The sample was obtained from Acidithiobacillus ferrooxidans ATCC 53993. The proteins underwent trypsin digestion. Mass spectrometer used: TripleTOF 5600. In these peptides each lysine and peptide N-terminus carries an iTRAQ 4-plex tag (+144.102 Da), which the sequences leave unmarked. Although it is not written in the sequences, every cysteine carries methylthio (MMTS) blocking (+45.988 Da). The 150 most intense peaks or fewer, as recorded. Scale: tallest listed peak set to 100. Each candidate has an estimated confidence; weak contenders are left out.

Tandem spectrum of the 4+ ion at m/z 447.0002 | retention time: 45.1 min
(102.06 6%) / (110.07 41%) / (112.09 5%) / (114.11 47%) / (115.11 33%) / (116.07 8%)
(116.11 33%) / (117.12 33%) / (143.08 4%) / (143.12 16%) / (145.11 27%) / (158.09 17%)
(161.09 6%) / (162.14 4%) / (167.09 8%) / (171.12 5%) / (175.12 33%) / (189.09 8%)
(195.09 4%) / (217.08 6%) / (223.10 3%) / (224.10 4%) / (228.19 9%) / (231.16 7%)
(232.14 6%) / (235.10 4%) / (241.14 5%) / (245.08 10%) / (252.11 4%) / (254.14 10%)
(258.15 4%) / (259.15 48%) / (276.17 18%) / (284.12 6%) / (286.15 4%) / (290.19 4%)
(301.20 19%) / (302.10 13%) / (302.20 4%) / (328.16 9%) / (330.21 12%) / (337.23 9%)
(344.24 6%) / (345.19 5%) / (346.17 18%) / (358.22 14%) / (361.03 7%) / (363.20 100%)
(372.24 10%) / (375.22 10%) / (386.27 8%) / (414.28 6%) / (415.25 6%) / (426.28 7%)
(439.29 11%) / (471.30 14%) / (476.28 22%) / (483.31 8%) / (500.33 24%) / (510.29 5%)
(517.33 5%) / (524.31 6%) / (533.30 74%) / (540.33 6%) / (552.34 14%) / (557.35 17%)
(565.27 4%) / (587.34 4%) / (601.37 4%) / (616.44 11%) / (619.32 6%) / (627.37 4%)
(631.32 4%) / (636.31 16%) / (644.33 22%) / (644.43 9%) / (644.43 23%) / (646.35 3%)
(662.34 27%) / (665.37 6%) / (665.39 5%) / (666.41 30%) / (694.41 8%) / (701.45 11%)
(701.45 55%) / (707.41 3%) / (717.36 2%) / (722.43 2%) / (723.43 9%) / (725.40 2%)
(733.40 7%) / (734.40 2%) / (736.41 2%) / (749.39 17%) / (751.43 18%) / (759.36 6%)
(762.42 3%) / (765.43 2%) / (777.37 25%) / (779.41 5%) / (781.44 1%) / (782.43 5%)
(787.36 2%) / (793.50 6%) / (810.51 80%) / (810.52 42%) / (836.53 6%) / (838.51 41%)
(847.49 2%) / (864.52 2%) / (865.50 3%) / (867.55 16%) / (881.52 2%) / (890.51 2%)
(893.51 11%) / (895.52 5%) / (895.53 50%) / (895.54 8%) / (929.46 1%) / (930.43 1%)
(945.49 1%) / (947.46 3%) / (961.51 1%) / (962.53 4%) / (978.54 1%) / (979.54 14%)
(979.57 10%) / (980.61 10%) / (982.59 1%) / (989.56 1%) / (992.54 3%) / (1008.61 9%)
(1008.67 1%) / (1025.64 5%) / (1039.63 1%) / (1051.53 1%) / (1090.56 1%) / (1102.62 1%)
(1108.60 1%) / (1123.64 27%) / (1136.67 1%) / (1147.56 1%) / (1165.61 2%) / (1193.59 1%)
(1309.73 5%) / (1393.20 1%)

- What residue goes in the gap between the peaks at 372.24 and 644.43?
  Difference 272.19, in line with lysine (K) with an iTRAQ 4-plex tag (residue mass 272.20).

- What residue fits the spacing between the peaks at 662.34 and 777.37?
  Gap of 115.03 observed, consistent with residue mass 115.03 for aspartate (D).

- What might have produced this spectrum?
  - NLKGHGLDEGISTR (99%)

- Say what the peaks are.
  175.12: y1 +R, 276.17: y2 +T, 363.20: y3 +S, 476.28: y4 +I, 533.30: y5 +G, 662.34: y6 +E, 777.37: y7 +D, 947.46: y9 +GL, 286.15: y11⁴⁺ +GH, 259.15: b1 +N, 372.24: b2 +L, 644.43: b3 +K, 701.45: b4 +G, 838.51: b5 +H, 895.53: b6 +G, 1008.61: b7 +L, 1123.64: b8 +D, 375.22: b8³⁺, 1309.73: b10 +EG, 158.09: y1-NH3, 345.19: y3-H2O, 346.17: y3-NH3, 258.15: y5-H2O²⁺, 644.33: y6-H2O, 759.36: y7-H2O, 929.46: y9-H2O, 646.35: b10-H2O²⁺, 231.16: a1, 344.24: a2, 616.44: a3, 810.52: a5, 189.09: internal-ST, 217.08: internal-DE-CO, 245.08: internal-DE, 252.11: internal-GHG, 302.10: internal-DEG, 524.31: internal-KGHG, 110.07: imm H, 145.11: tag ion, 114.11: reporter ion, 115.11: reporter ion, 116.11: reporter ion, 117.12: reporter ion